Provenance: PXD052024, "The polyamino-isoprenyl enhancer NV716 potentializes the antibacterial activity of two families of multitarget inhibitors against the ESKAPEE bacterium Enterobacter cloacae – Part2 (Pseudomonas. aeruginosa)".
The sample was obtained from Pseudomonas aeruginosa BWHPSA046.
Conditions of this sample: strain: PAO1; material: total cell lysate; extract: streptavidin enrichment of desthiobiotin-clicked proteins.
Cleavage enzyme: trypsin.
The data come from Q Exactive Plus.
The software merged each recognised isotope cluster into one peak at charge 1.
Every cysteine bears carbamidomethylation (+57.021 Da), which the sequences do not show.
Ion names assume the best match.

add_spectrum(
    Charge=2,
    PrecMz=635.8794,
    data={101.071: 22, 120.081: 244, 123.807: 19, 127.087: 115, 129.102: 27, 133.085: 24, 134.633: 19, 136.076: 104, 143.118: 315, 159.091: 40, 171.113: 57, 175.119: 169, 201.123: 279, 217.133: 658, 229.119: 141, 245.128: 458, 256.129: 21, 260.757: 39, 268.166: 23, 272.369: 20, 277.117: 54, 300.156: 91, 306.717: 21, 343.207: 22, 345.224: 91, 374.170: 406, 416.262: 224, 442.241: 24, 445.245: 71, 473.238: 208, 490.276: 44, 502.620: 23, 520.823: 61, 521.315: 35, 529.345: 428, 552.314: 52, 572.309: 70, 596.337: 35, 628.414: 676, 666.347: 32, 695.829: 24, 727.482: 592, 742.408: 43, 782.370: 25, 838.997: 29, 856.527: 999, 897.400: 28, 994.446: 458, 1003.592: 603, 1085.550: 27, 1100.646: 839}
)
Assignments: 120.08 imm(F); 143.12 a2; 171.11 b2; 175.12 y1; 201.12 internal-EV-CO; 217.13 internal-PF-CO; 229.12 internal-EV; 245.13 internal-PF; 268.17 b3; 277.12 internal-FE; 345.22 y3; 374.17 internal-PFE; 416.26 y4; 473.24 internal-PFEV; 529.35 y5; 572.31 internal-PFEVV; 628.41 y6; 727.48 y7; 742.41 b7; 856.53 y8; 1003.59 y9; 1100.65 y10
Leading candidate: GIPFEVVLAGIR
Confidence: almost certain, 99%
Elemental formula: C60H99N15O15
Matched intensity: 83%
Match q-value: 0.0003
Protein match: Adenine deaminase (PA0148, Q9I6Y4)
Position in protein: 106-117
Neutral mass: 1269.744 Da
Order not fixed by the main ion series: G1-I2, G10-I11